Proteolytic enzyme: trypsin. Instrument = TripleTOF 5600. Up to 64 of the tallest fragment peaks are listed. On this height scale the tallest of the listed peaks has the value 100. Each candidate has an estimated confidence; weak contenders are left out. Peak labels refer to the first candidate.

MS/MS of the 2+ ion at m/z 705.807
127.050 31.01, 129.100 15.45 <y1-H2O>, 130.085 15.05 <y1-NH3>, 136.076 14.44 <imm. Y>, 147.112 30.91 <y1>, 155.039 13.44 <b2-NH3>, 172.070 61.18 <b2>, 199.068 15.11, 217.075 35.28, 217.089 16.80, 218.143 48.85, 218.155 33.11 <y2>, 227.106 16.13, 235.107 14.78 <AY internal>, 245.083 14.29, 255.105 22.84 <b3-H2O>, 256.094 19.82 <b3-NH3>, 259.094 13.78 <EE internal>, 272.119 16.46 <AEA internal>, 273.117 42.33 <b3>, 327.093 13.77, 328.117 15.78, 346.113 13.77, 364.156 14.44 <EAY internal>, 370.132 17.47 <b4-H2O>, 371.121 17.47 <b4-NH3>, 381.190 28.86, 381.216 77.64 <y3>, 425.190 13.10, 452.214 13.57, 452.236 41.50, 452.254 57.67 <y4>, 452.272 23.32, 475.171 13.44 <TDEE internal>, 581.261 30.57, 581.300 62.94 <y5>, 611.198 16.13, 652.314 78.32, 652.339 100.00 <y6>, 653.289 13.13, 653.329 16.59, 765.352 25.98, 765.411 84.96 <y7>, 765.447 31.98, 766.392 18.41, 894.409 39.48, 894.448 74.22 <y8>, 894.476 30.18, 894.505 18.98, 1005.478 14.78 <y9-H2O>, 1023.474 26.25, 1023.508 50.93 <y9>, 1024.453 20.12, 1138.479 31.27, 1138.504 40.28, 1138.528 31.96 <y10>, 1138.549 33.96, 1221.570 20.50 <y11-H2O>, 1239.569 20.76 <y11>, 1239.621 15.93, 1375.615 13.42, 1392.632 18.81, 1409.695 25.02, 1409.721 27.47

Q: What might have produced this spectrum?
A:
1. GNTDEELAEAYAK (firm, 99%)

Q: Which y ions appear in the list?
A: y1, y2, y3, y4, y5, y6, y7, y8, y9, y10 and y11.

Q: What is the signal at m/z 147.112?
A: mz=147.112; ion=y1; description=the last residue (K), charge 1+

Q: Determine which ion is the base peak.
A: For m/z 652.339, the assignment is y6: the last 6 residues (AEAYAK), charge 1+.

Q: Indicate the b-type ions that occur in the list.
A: b2 and b3.